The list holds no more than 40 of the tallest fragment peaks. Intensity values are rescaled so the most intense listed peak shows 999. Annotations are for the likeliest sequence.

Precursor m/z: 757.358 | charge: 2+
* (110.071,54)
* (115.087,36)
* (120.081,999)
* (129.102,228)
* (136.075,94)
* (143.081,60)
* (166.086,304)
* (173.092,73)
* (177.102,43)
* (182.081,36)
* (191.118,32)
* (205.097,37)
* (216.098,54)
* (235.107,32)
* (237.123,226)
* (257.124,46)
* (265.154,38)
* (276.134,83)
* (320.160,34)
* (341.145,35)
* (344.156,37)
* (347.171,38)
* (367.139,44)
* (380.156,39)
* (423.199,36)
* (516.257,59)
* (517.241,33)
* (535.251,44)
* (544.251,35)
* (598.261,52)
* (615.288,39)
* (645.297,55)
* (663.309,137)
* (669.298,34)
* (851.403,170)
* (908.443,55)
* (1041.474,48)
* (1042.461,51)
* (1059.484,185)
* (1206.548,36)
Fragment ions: 166.09 -> y1 +F | 237.12 -> y2 +A | 851.40 -> y9 | 173.09 -> b2 +TA | 320.16 -> b3 +F | 535.25 -> b5 +SQ | 663.31 -> b6 +Q | 1059.48 -> b11 | 1206.55 -> b12 +F | 517.24 -> b5-H2O | 645.30 -> b6-H2O | 1041.47 -> b11-H2O | 1042.46 -> b11-NH3 | 115.09 -> AA-CO internal | 143.08 -> AA internal | 177.10 -> GF-CO internal | 205.10 -> GF internal | 216.10 -> SQ internal | 235.11 -> FS internal | 257.12 -> QQ internal | 276.13 -> AGF internal | 344.16 -> SQQ internal | 347.17 -> AGFA internal | 544.25 -> PNGAGF internal | 120.08 -> imm. F
Ranking:
  TAFSQQPNGAGFAAF: firm
PTMs: none | Chemical formula: C69H96N18O21 | Matched intensity: 77% | Bond coverage: 8 of 14 | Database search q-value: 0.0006 | Protein: Arf-GAP domain and FG repeat-containing protein 1 (AGFG1, P52594) | Residues: 505-519 | Precursor neutral mass: 1512.701 Da | Residues the ladder does not order: T1-A2, S4-Q5, P7-G11

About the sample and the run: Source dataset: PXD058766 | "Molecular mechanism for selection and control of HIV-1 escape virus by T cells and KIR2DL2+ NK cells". Species listed for the study: Homo sapiens and Human immunodeficiency virus 1. Sample conditions: strain: CD4.221-C*12:02; material: B lymphoblastoid cells; treatment: HIV-1 NL4-3 PolV472A infection; genotype: virus Pol V472A mutant; time: 3 days post infection; extract: HLA class I peptides (W6/32 immunoprecipitation); fraction: even fraction pool. The peptides under study were measured in the absence of a protease digestion step. Recorded on Q Exactive HF.